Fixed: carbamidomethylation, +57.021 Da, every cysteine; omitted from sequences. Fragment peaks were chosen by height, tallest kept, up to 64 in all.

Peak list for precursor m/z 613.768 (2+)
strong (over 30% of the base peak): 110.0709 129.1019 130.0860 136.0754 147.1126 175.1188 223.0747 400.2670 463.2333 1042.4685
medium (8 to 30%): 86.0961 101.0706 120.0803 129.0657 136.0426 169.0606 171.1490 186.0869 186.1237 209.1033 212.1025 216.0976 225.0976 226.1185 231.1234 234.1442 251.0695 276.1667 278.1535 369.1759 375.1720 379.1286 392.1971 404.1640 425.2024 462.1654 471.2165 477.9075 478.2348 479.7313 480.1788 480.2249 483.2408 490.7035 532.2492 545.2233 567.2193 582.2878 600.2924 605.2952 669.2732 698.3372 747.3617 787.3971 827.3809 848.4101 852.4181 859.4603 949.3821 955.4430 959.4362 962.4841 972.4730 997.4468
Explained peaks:
mz,ion
147.1126,y1
278.1535,y2
392.1971,y3
463.2333,y4
600.2924,y5
747.3617,y6
848.4101,y7
532.2492,y9++
251.0695,b2
379.1286,b3
480.1788,b4
949.3821,b8
129.1019,y1-H2O
130.0860,y1-NH3
375.1720,y3-NH3
959.4362,y8-NH3
479.7313,y8-H2O++
480.2249,y8-NH3++
462.1654,b4-H2O
136.0426,a1
223.0747,a2
101.0706,imm. Q
110.0709,imm. H
120.0803,imm. F
Match: M(diox)SQTFHANMK [0.90]
Molecular formula: C50H79N15O17S2
Backbone bonds with an ion: 9 of 9
Precursor neutral mass: 1225.521 Da
Order not fixed by the main ion series: none

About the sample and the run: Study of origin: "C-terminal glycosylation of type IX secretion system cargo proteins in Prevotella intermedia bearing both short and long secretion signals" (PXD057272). The sample analysed here came from Prevotella intermedia ATCC 25611 = DSM 20706. Sample details: strain: ATCC 25611; medium: brain-heart infusion and tryptic soy broth with hemin, vitamin K and cysteine; time: 24 h growth. Enzyme used for proteolysis: trypsin. Instrument of acquisition: Orbitrap Fusion Lumos.